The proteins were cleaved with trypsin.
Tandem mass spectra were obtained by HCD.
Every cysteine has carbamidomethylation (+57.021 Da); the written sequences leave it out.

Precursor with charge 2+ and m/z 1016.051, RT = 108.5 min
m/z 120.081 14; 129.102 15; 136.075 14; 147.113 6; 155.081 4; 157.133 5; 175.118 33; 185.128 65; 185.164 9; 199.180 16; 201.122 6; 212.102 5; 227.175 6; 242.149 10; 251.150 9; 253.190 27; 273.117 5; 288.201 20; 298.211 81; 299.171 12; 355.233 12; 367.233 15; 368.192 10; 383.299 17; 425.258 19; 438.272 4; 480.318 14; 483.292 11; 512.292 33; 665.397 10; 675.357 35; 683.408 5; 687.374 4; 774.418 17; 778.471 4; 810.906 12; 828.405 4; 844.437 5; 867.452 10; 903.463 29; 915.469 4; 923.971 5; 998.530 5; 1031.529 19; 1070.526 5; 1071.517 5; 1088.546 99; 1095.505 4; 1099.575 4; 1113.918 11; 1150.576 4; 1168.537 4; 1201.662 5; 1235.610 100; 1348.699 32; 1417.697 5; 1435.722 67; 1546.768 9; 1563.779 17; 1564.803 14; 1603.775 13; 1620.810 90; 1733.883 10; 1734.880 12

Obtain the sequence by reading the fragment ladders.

The 2+ precursor ion, m/z 1016.051, has neutral mass 2030.087 Da.

y series from the C-terminal end, starting value H2O + H+ (19.018):
y1 175.118: +156.100 = R
y2 288.201: +113.083 = L/I
y3 425.258: +137.057 = H
y4 512.292: +87.034 = S
y5 675.357: +163.065 = Y
y6 774.418: +99.061 = V
y7 903.463: +129.045 = E
y8 1031.529: +128.066 = Q
y9 1088.546: +57.017 = G
y10 1235.610: +147.064 = F
y11 1348.699: +113.089 = L/I
y12 1435.722: +87.023 = S
y13 1563.779: +128.057 = Q
y14 1620.810: +57.031 = G
y15 1733.883: +113.073 = L/I
The gap from the last y ion to the whole peptide (MH+) is 297.21, which corresponds to an unresolved gap

b ladder from the N-terminus, baseline proton = 1.007:
b2 185.128: +184.121 = tentatively A + L/I, order unknown
b3 298.211: +113.083 = L/I
b 683.408: +385.197 = an unresolved gap

Putting the steps together: <gap 184.121>LLGQSLFGQEVYSHLR. This is not a full sequence. L = Leu or Ile.

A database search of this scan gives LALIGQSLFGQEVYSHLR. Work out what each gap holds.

184.121 = LA (calculated 184.121)
Whole peptide: calculated 2030.095 Da, measured 2030.087.

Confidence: 0.99
Marked peaks: {"F immonium": 120.08, "Y immonium": 136.08, "a(2)": 157.13, "y(1)": 175.12, "b(2)": 185.13, "int. LI-CO": 199.18, "int. SL": 201.12, "int. LI": 227.18, "int. HL": 251.15, "int. GQS": 273.12, "y(2)": 288.20, "b(3)": 298.21, "int. IGQ": 299.17, "int. ALIG": 355.23, "y(3)": 425.26, "y(4)": 512.29, "b(7)-H2O": 665.40, "y(5)": 675.36, "b(7)": 683.41, "y(6)": 774.42, "b(8)-H2O": 778.47, "y(14)^2": 810.91, "y(15)^2": 867.45, "y(7)": 903.46, "y(16)-NH3^2": 915.47, "y(8)": 1031.53, "y(9)-H2O": 1070.53, "y(9)-NH3": 1071.52, "y(9)": 1088.55, "y(10)": 1235.61, "y(11)": 1348.70, "y(12)-H2O": 1417.70, "y(12)": 1435.72, "y(13)-NH3": 1546.77, "y(13)": 1563.78, "y(14)-NH3": 1603.78, "y(14)": 1620.81, "y(15)": 1733.88, "y(15) isotope": 1734.88}